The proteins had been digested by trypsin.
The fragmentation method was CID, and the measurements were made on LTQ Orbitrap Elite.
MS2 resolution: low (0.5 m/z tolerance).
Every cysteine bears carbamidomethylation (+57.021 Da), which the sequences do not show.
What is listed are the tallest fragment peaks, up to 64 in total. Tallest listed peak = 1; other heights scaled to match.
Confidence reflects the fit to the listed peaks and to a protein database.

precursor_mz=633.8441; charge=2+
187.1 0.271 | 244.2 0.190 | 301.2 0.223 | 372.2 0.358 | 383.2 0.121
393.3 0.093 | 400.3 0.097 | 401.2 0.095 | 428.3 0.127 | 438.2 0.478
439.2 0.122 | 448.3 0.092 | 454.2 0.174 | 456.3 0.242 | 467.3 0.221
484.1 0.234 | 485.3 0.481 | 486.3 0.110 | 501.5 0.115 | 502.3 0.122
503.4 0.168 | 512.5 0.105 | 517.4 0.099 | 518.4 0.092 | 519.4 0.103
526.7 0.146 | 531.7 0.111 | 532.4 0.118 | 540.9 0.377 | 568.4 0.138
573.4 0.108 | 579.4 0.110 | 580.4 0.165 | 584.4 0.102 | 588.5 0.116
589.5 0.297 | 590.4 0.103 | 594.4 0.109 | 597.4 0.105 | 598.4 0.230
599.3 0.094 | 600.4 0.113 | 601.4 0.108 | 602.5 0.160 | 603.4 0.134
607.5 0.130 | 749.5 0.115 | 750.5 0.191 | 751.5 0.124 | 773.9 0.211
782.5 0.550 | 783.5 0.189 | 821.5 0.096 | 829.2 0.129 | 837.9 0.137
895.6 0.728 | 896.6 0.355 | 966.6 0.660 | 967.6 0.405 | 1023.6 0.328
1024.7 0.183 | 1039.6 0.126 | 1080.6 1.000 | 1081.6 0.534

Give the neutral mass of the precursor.
The value is 1265.674 Da, the product of (m/z − 1.00728) and 2.

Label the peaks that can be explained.
187.1: y(2) +PA, 244.2: y(3) +G, 301.2: y(4) +G, 372.2: y(5) +A, 485.3: y(6) +I, 598.4: y(7) +I, 1039.6: y(12), 454.2: b(4), 782.5: b(8), 895.6: b(9) +I, 966.6: b(10) +A, 1023.6: b(11) +G, 1080.6: b(12) +G, 540.9: b(12)(2+), 467.3: y(6)-H2O, 594.4: b(6)-H2O, 584.4: a(6), 486.3: y(6)+i, 599.3: y(7)+i, 783.5: b(8)+i, 896.6: b(9)+i, 967.6: b(10)+i, 1024.7: b(11)+i, 1081.6: b(12)+i

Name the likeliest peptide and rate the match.
1) RAPEGTGIIAGGPA 0.99

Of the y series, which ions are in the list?
y2, y3, y4, y5, y6, y7 and y12.

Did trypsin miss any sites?
1, on the C-terminal side of R1.

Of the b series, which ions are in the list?
b4, b8, b9, b10, b11 and b12.

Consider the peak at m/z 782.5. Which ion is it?
Peak m/z 782.5 -> b(8): the first 8 residues (RAPEGTGI), charge 1+.